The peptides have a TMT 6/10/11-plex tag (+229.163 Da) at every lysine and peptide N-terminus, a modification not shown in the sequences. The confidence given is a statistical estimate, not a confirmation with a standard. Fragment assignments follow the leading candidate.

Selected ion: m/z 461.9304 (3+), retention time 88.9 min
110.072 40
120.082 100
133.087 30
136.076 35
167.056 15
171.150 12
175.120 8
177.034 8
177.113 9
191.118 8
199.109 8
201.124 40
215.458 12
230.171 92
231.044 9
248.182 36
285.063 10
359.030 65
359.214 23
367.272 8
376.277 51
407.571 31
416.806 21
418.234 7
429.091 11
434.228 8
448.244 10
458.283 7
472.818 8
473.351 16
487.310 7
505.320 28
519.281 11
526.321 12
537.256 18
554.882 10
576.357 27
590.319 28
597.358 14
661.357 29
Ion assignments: 376.277 [y1]; 505.320 [y2]; 576.357 [y3]; 448.244 [b2]; 519.281 [b3]; 590.319 [b4]; 661.357 [b5]; 487.310 [y2-H2O]; 526.321 [b4-CH4SO]; 597.358 [b5-CH4SO]; 120.082 [immonium F]; 230.171 [cleaved tag]
Top candidate: M(ox)AAAAFAEK
Estimated confidence: 0.99
Modifications: oxidation on M1 | Theoretical neutral mass: 1382.7634 Da | Precursor error: +4.3 ppm | Share of listed intensity explained: 44% | Bond coverage: 7 of 8 | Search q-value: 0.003 | From protein: PRELI domain containing protein 3B (PRELID3B, Q9Y3B1) | Organism: Homo sapiens | Neutral mass: 1382.769 Da | Peptide ends: one end was not made by the enzyme | Order taken from the database: M1-A2

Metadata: Sample organism: Homo sapiens. Conditions of this sample: strain: SK-MEL-28; material: cultured cells; extract: MHC class I immunoprecipitated peptides. Digestion protease: trypsin. Fragmentation: HCD; instrument: Q Exactive HF.